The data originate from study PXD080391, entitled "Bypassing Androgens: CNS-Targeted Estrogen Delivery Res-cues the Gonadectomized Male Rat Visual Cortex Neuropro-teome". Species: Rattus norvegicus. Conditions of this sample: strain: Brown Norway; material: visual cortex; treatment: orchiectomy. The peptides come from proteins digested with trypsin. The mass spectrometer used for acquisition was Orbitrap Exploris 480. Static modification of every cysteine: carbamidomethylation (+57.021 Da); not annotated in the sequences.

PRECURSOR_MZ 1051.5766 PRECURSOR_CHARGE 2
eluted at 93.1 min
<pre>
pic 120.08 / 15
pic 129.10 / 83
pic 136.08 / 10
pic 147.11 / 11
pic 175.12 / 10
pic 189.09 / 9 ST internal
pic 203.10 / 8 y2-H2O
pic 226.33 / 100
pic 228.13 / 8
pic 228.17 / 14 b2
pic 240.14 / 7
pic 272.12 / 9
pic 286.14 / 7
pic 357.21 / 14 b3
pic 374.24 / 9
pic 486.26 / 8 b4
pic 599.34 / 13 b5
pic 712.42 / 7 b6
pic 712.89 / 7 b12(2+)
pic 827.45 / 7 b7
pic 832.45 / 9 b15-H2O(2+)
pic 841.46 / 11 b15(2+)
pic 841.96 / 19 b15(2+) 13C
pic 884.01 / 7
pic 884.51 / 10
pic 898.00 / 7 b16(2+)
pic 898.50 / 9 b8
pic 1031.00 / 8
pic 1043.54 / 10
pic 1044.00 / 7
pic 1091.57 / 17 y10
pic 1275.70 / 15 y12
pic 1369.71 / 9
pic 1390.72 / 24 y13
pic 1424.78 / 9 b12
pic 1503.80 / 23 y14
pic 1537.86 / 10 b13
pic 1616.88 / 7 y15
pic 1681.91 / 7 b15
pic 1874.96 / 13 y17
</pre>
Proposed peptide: VKEEIIDAIRQELSGISTT
Confidence: 0.90
Monoisotopic mass: 2101.1267 Da